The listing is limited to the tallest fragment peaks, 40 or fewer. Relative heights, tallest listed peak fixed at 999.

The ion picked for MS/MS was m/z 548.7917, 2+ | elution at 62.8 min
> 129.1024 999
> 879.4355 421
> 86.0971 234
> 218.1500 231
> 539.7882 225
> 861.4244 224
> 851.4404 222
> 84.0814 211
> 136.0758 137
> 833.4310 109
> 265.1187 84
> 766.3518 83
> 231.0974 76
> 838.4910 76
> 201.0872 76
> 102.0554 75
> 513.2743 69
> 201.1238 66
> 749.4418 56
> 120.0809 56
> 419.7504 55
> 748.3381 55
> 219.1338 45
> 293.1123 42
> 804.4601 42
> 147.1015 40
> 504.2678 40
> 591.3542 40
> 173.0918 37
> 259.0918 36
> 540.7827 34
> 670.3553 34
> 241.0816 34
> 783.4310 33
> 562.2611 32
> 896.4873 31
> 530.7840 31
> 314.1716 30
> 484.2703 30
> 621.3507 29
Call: EEFRFGIKA [secure]
Mods: none; Molecular formula: C51H77N13O14; Calculated mass: 1095.5713 Da; Error: -2.2 ppm; Intensity explained: 55%; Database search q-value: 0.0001; Measured neutral mass: 1095.569 Da
Explained peaks: 218.1500 = y2, 838.4910 = y7, 419.7504 = y7++, 484.2703 = y8++, 259.0918 = b2, 562.2611 = b4, 766.3518 = b6, 879.4355 = b7, 504.2678 = b8++, 201.1238 = y2-NH3, 241.0816 = b2-H2O, 748.3381 = b6-H2O, 861.4244 = b7-H2O, 102.0554 = a1, 231.0974 = a2, 851.4404 = a7, 539.7882 = p-H2O++, 84.0814 = imm K-NH3, 86.0971 = imm L/I, 120.0809 = imm F

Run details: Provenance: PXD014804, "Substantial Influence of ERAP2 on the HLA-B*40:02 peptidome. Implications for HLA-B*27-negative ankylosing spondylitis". The biological source of the sample is Homo sapiens. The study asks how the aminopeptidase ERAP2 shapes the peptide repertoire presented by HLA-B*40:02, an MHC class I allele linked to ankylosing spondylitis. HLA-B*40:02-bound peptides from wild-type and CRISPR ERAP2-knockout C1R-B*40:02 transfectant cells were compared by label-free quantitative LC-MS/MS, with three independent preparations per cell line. Sample conditions: strain: HMy2.C1R transfected with HLA-B*40:02; material: B lymphoblastoid cells; extract: HLA class I-bound peptides (W6/32 immunoaffinity, acid elution). Protease treatment was omitted before the peptides were measured. The peptide ions were fragmented by HCD; the mass spectrometer was Q Exactive.